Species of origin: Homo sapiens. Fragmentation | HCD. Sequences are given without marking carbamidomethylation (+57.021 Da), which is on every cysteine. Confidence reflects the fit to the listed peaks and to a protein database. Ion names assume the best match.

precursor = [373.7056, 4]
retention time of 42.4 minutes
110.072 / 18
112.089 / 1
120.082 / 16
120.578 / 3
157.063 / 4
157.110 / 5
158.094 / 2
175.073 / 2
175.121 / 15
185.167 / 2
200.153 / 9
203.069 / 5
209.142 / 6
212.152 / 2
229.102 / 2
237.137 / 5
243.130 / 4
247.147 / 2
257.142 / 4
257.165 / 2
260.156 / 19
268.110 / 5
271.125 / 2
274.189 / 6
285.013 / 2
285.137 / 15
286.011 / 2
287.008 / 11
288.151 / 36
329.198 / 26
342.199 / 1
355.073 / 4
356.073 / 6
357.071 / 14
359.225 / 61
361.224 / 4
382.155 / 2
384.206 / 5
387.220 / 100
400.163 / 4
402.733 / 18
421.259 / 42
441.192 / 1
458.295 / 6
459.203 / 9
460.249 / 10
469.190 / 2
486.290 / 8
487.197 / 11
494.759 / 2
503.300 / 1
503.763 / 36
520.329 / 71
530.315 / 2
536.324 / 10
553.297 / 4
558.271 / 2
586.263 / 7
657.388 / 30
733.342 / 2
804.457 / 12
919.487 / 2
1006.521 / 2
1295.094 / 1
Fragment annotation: 387.220 = b3, 520.329 = y4, 359.225 = a3, 421.259 = y3, 503.763 = y8(2+), 288.151 = b2, 657.388 = y5, 329.198 = y5(2+), 260.156 = a2, 110.072 = H immonium, 402.733 = y6(2+), 120.082 = F immonium, 175.121 = y1, 285.137 = int. FH, 804.457 = y6, 487.197 = int. SDFH, 460.249 = y7(2+), 486.290 = b4, 458.295 = a4, 274.189 = y2, 209.142 = int. HV-CO, 203.069 = int. SD, 237.137 = int. HV, 384.206 = int. FHV, 157.110 = y1-H2O, 257.142 = int. FH-CO, 553.297 = y9(2+), 400.163 = int. DFH, 494.759 = y8-H2O(2+), 919.487 = y7, 1006.521 = y8, 158.094 = y1-NH3, 247.147 = int. VF, 271.125 = b2-NH3, 257.165 = y2-NH3, 175.073 = int. SD-CO, 112.089 = R-NH3 immonium, 503.300 = y4-NH3
Ranked matches:
- RMVVSDFHVFVR 99%
Mods: none
Error: +7.8 ppm
Intensity explained: 84%
Taxon: Homo sapiens
Stretches of unproven order: R1-M2